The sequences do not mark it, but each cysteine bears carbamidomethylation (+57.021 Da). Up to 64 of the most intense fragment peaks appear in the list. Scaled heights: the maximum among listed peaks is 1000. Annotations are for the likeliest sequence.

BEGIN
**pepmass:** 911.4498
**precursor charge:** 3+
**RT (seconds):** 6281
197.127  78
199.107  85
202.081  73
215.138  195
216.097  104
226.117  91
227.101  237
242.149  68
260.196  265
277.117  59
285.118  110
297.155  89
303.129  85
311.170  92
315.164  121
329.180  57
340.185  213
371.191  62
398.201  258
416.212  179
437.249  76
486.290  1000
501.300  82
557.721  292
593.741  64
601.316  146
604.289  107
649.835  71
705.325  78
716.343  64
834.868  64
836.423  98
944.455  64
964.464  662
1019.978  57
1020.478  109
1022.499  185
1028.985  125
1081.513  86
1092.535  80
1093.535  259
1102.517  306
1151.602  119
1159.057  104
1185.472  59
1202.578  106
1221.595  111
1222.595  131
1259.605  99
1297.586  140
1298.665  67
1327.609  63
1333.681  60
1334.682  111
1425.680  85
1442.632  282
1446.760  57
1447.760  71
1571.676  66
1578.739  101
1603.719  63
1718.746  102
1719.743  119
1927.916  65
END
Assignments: 260.196 y2+, 486.290 y4+, 601.316 y5+, 716.343 y6+, 944.455 y8+, 1081.513 y9+, 1297.586 y11+, 1425.680 y12+, 1927.916 y16+, 964.464 y16++, 1028.985 y17++, 1102.517 y18++, 1159.057 y19++, 1202.578 y20++, 1259.605 y21++, 215.138 b2+, 329.180 b3+, 416.212 b4+, 1019.978 y17-H2O++, 1020.478 y17-NH3++, 197.127 b2-H2O+, 311.170 b3-H2O+, 398.201 b4-H2O+, 199.107 EP-CO internal, 202.081 NS internal, 216.097 TN internal, 227.101 EP internal, 277.117 FE internal, 285.118 TNS-H2O internal, 297.155 NSL-H2O internal, 303.129 TNS internal, 315.164 NSL internal, 340.185 PEL internal
Assignment: ITNSLFEPELYKSEHEVDDPELK
Confidence: high, 99%
PTMs: none | Molecular formula: C122H186N28O43 | Calculated mass: 2731.3229 Da | Share of listed intensity explained: 63% | Backbone bonds with an ion: 14 of 22 | Species: Sparus aurata | Precursor neutral mass: 2731.328 Da | Residues the ladder does not order: I1-T2, P8-Y11, S13-E14, E16-V17, P20-E21, L22-K23

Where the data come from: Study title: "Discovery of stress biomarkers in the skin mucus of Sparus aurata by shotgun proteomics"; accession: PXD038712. Organism of origin: Sparus aurata. The sample: material: skin mucus; treatment: hypoxia. For digestion, trypsin was used. Note that the instrument was Q Exactive.